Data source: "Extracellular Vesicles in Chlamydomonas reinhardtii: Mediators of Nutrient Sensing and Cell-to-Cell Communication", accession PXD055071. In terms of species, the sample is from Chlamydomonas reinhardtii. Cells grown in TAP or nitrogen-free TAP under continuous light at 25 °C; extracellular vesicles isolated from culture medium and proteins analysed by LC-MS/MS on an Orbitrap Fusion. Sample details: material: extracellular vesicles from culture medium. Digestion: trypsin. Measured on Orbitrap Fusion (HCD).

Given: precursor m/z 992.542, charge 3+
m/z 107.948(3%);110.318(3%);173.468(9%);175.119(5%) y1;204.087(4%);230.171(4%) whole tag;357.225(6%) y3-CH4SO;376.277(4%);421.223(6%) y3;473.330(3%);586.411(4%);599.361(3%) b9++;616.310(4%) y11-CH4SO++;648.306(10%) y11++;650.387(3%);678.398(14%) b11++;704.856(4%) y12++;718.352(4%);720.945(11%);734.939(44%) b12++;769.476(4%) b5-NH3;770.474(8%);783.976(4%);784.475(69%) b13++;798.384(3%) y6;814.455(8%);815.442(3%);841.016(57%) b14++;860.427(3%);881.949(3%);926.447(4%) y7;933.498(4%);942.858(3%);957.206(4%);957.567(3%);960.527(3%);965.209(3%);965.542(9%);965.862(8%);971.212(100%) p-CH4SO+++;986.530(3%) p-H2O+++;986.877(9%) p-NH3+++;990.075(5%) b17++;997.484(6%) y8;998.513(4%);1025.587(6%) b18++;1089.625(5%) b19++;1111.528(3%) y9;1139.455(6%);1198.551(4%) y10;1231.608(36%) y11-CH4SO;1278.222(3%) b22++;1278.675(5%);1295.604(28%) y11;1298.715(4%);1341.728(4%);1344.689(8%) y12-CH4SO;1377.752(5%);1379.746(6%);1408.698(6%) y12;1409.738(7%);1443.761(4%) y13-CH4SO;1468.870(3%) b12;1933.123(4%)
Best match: (+229.16)-SLSLRPSQVTGLVLPSNAQVYDM(+15.99)VR
Estimated probability: 99%
Modified residues: a TMT 6/10/11-plex tag on the N-terminus and oxidation on M23
Monoisotopic mass: 2974.6113 Da
Intensity explained: 74%
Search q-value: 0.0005
From protein: Uncharacterized protein (CHLRE_10g456600v5, A0A2K3DBL0)
Taxon: Chlamydomonas reinhardtii
Stretches of unproven order: S1-V9, T10-G11, V20-D22, M23-V24